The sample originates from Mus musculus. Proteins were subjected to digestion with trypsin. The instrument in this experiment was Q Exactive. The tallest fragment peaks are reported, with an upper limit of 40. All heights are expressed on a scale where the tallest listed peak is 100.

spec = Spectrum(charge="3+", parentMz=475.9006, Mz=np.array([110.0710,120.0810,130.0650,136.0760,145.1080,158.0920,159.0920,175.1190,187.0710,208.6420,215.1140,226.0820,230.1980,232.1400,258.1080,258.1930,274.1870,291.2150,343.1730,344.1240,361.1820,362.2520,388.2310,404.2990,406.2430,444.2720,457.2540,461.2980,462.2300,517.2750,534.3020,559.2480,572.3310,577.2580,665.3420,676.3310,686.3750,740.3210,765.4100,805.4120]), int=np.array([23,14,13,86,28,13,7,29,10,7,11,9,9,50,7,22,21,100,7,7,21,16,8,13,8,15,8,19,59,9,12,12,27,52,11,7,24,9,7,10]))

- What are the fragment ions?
  175.12 is y1; 232.14 is y2; 361.18 is y3; 462.23 is y4; 577.26 is y5; 740.32 is y6; 258.19 is b1; 444.27 is b2; 572.33 is b3; 686.38 is b4; 158.09 is y1-NH3; 215.11 is y2-NH3; 343.17 is y3-H2O; 559.25 is y5-H2O; 230.20 is a1; 187.07 is int(EG); 136.08 is immonium Y; 159.09 is immonium W; 145.11 is tag ion

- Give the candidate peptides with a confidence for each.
  (itraq4)-LWQNYDTEGR
Posterior probability: 99%

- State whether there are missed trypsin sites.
  Missed sites: 0.